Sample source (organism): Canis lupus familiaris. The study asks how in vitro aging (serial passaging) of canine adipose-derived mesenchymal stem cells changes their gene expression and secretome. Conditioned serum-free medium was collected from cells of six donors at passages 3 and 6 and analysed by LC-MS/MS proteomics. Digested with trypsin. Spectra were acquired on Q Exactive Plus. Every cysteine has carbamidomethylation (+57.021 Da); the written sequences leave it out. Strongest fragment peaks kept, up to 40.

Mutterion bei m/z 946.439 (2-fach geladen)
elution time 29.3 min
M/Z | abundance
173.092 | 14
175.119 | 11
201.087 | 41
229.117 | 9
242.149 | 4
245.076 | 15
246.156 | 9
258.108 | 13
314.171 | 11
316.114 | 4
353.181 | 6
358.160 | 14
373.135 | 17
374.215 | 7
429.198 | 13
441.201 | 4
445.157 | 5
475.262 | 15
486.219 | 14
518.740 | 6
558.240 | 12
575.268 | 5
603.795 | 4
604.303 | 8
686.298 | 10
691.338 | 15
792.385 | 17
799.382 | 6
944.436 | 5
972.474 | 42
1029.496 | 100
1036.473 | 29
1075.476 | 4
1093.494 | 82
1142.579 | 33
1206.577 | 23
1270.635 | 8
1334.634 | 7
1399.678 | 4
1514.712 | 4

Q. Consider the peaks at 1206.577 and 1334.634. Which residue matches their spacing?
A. The spacing comes out at 128.057. That corresponds to glutamine (Q), residue mass 128.059.

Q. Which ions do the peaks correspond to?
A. 175.119 y1, 246.156 y2, 374.215 y3, 475.262 y4, 604.303 y5, 691.338 y6, 792.385 y7, 1036.473 y9, 518.740 y9^2, 1093.494 y10, 1206.577 y11, 603.795 y11^2, 1334.634 y12, 201.087 b2, 314.171 b3, 429.198 b4, 558.240 b5, 686.298 b6, 799.382 b7, 972.474 y9-CH4SO, 1029.496 y10-CH4SO, 1075.476 y10-H2O, 1142.579 y11-CH4SO, 1270.635 y12-CH4SO, 1399.678 y13-CH4SO, 1514.712 y14-CH4SO, 173.092 a2, 229.117 LD internal, 242.149 QL internal, 245.076 DE internal, 258.108 EQ internal, 358.160 ELD internal, 373.135 DEQ internal, 486.219 LDEQ internal

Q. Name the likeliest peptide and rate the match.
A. AELDEQLGPM(+15.99)TSETQAR [99%]

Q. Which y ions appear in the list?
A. y1, y2, y3, y4, y5, y6, y7, y9, y10, y11 and y12.

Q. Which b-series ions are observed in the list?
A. b2, b3, b4, b5, b6 and b7.

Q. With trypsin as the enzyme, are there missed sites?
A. No missed cleavages.

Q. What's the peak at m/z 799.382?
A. Ion b7 is the peak at m/z 799.382: the first 7 residues (AELDEQL), charge 1+.